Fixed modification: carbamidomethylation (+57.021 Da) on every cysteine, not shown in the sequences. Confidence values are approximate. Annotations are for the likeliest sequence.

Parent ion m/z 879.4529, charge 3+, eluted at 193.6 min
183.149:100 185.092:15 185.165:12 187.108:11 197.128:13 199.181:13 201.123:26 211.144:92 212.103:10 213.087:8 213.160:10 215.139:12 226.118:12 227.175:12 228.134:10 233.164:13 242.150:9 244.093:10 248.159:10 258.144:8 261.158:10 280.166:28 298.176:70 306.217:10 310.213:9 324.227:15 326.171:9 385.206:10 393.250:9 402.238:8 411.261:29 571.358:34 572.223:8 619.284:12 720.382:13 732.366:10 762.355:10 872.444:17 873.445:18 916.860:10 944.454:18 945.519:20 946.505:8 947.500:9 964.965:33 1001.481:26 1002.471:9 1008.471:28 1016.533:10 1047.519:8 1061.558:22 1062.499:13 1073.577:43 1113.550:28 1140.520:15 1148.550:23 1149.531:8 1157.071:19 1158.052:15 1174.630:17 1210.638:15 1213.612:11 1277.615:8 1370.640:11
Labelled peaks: y5 at 571.358, y8 at 945.519, y10 at 1073.577, y11 at 1210.638, y12 at 1370.640, y17²⁺ at 964.965, y18²⁺ at 1008.471, y20²⁺ at 1113.550, y21²⁺ at 1157.071, y22²⁺ at 1213.612, b2 at 211.144, b3 at 324.227, b4 at 411.261, y21-NH3²⁺ at 1148.550, b3-H2O at 306.217, b4-H2O at 393.250, a2 at 183.149, precursor-H2O³⁺ at 873.445, internal SP at 185.092, internal SV at 187.108, internal IS at 201.123, internal NE at 244.093, internal PIS-H2O at 280.166, internal PIS at 298.176, internal SPIS at 385.206
Match: IPISPISPAFNECHGATCLPLSVR 90%
Molecular formula: C116H186N32O34S2
Theoretical neutral mass: 2635.3251 Da
Intensity explained: 61%
Cleavages seen: 10 of 23
Organism: Homo sapiens

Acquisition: The sample analysed here came from Homo sapiens. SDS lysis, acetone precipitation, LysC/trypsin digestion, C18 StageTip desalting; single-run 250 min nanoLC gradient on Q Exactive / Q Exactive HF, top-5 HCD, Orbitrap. Conditions of this sample: material: cell line; strain: COV318. Cleavage enzyme: trypsin. Fragmentation was done with HCD.